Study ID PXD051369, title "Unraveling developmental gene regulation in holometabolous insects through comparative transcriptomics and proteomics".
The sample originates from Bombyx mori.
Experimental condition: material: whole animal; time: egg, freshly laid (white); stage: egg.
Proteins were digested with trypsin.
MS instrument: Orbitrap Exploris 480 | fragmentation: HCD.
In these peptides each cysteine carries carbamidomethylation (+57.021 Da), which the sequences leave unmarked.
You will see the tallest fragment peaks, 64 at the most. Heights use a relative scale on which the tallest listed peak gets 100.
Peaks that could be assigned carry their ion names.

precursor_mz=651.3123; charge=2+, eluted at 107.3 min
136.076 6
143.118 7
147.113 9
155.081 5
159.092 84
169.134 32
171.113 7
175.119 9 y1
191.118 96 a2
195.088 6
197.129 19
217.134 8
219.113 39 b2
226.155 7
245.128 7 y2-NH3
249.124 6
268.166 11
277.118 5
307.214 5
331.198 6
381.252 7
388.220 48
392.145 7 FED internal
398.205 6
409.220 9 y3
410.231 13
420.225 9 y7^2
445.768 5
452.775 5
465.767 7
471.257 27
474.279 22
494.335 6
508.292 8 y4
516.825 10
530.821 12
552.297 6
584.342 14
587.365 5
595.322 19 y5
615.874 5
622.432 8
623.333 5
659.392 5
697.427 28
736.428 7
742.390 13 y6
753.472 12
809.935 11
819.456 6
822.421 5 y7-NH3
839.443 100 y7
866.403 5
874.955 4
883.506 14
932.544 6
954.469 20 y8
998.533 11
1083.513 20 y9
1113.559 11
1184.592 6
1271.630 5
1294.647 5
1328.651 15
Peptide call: AFEDPFSVFSR
How sure: confident
Elemental formula: C61H84N14O18
Calculated mass: 1300.6088 Da
Precursor mass error: +1.0 ppm
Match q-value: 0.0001